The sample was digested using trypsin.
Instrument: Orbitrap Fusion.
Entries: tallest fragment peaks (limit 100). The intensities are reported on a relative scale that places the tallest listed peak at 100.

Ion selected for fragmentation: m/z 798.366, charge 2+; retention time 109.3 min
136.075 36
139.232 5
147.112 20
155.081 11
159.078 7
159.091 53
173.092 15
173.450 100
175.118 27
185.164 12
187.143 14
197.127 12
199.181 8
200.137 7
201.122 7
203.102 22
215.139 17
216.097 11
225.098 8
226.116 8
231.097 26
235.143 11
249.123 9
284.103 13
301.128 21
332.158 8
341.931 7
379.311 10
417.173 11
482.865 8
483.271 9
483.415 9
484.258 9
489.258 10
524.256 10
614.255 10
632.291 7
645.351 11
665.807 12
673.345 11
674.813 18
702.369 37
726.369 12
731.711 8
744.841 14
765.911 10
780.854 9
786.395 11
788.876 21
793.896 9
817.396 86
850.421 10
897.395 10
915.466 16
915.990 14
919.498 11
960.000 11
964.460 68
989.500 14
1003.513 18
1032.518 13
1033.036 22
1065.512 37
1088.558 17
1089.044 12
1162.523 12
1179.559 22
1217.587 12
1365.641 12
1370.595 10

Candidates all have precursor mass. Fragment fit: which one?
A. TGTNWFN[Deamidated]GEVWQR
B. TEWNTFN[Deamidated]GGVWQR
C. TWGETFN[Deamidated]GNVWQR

Choose B, TEWNTFN[Deamidated]GGVWQR. Series b and y, matched ions: 3 for A, 11 for B and 3 for C.

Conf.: 99%
Ion assignments:
* 159.091 = imm W
* 175.118 = y1
* 203.102 = a2
* 231.097 = b2
* 417.173 = b3
* 489.258 = y3
* 524.256 = y9-H2O++
* 614.255 = b5-H2O
* 645.351 = y5
* 674.813 = y11-NH3++
* 702.369 = y6
* 817.396 = y7
* 964.460 = y8
* 1065.512 = y9
* 1162.523 = y10-NH3
* 1179.559 = y10
* 1365.641 = y11